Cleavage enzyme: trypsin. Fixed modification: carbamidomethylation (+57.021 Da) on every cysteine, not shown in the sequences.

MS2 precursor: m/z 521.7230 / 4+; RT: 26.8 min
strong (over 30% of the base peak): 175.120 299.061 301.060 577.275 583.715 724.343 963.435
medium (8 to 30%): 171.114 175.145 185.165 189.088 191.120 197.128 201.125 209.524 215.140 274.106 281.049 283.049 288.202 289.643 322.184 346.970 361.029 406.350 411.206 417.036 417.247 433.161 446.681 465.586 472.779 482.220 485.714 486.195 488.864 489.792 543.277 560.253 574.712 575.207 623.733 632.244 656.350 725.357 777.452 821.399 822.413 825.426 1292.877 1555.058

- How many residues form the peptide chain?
  16 residues.

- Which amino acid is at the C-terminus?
  The residue is arginine (R).

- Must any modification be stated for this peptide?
  No modification to report.

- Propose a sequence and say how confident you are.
  NCHCHVGWDPPFCELR
Match confidence: 0.99
Competing matches: none in contention

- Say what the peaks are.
  y1 +R: 175.120
y2 +L: 288.202
y3 +E: 417.247
y4 +C: 577.275
y5 +F: 724.343
y6 +P: 821.399
y6++: 411.206
b7++: 433.161
b9++ +WD: 583.715
b10++ +P: 632.244
y4-NH3: 560.253
b9-H2O++: 574.712
b9-NH3++: 575.207
b10-NH3++: 623.733

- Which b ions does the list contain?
  b7, b9 and b10.